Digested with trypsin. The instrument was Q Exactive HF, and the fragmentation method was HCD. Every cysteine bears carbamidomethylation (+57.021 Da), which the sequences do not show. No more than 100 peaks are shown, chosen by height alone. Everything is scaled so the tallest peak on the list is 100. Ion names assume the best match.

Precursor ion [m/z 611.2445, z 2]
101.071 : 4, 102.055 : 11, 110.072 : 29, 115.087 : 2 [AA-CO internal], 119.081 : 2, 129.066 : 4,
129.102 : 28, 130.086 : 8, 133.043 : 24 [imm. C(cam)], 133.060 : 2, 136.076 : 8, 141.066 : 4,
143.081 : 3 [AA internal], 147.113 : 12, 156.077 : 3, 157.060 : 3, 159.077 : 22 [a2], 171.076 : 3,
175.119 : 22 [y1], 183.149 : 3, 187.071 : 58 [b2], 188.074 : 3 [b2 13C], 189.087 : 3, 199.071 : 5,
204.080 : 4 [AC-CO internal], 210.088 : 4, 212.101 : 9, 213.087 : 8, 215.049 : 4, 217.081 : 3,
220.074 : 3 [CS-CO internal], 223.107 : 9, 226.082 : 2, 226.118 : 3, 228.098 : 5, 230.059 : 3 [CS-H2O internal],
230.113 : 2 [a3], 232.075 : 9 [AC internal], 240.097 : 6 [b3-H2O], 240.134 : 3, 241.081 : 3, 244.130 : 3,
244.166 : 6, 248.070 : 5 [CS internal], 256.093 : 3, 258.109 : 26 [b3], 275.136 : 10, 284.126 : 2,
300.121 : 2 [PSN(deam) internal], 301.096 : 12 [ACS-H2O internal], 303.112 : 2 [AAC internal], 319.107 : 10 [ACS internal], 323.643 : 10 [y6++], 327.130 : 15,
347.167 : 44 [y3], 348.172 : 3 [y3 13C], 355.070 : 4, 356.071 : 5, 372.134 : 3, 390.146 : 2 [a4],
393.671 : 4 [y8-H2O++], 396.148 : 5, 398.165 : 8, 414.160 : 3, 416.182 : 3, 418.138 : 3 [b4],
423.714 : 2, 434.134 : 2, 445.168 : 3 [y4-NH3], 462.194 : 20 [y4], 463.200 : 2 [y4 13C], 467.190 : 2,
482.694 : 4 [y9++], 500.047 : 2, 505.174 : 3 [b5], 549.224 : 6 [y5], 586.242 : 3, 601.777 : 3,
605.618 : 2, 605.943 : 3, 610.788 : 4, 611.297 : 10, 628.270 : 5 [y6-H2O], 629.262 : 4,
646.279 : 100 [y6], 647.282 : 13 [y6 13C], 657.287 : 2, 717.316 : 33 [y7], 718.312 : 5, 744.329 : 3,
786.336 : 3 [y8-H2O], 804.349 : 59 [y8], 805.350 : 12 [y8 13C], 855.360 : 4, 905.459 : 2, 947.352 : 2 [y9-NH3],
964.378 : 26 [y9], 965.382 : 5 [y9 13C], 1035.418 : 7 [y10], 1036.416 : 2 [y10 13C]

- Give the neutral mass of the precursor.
  First m/z − 1.00728, then × 2: 1220.474 Da.

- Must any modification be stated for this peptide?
  Affirmative: deamidation on N9.

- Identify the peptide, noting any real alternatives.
  DAACSAPSN(deam)GDR, 99%